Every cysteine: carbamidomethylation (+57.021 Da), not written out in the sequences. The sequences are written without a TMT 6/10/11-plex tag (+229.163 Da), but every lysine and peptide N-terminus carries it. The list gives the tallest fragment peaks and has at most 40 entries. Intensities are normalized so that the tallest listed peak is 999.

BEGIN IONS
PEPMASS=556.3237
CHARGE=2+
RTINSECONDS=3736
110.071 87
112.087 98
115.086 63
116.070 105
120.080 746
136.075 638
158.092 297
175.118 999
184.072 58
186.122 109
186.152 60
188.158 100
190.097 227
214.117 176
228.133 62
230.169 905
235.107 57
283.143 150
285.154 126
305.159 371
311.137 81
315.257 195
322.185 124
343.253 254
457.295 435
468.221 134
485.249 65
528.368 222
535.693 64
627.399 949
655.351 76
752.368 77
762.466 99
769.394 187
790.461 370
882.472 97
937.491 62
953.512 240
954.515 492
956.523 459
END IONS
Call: LNVAYFR
P(correct): 95%
Modifications: only the fixed ones | Formula: C50[13C]4H83N12[15N]O12 | Bonds covered: 5 of 6 | Neutral mass: 1110.633 Da
Fragment matches: Imm-R-NH3 at 112.087, Imm-F at 120.080, Imm-Y at 136.075, y(1)-NH3+ at 158.092, y(1)+ at 175.118, internal-NV-CO at 186.122, internal-NV at 214.117, whole tag at 230.169, internal-AY at 235.107, internal-YF-CO at 283.143, internal-NVA at 285.154, y(2)-NH3+ at 305.159, internal-YF at 311.137, a(1)+ at 315.257, y(2)+ at 322.185, b(1)+ at 343.253, b(2)+ at 457.295, y(3)-NH3+ at 468.221, y(3)+ at 485.249, a(3)+ at 528.368, b(4)+ at 627.399, y(5)+ at 655.351, y(6)-NH3+ at 752.368, a(5)+ at 762.466, y(6)+ at 769.394, b(5)+ at 790.461

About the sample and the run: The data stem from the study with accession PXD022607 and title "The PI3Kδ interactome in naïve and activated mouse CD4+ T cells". Derived from Mus musculus. Sample details: material: CD4+ T cell blasts; extract: streptavidin affinity purification; mixed: p110δ-AviTag vs control pull-down, unstimulated vs TCR-stimulated. Digested with trypsin. Run on Q Exactive Plus, fragmented with HCD.